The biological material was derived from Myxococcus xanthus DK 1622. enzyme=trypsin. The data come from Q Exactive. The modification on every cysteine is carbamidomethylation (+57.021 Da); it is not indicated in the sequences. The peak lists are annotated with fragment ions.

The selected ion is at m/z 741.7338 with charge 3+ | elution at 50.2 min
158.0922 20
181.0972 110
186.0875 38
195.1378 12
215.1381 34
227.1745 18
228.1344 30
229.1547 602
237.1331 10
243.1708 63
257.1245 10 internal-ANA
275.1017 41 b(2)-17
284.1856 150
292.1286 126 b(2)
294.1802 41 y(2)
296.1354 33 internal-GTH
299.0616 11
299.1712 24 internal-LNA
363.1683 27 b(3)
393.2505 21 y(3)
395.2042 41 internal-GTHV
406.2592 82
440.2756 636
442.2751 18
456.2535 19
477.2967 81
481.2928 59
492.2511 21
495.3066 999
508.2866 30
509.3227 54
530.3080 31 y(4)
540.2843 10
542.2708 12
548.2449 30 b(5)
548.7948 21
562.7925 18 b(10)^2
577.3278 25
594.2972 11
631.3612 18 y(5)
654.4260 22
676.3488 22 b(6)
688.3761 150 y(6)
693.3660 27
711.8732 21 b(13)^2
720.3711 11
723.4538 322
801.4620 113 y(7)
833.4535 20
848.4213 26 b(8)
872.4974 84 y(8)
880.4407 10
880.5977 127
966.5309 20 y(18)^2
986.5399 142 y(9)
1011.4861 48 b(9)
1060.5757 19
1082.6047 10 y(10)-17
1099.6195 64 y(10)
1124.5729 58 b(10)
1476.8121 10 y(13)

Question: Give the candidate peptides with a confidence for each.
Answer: YQANAKATYLLNALGTHVFK
Conf.: almost certain

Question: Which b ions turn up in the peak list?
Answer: b2, b3, b5, b6, b8, b9, b10 and b13.

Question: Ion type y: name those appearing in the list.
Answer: y2, y3, y4, y5, y6, y7, y8, y9, y10, y13 and y18.

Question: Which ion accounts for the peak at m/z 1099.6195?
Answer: Peak m/z 1099.6195 -> y(10): the last 10 residues (LNALGTHVFK), charge 1+.

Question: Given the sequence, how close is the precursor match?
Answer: We calculate m/z 741.7355, so the error is -2.3 ppm.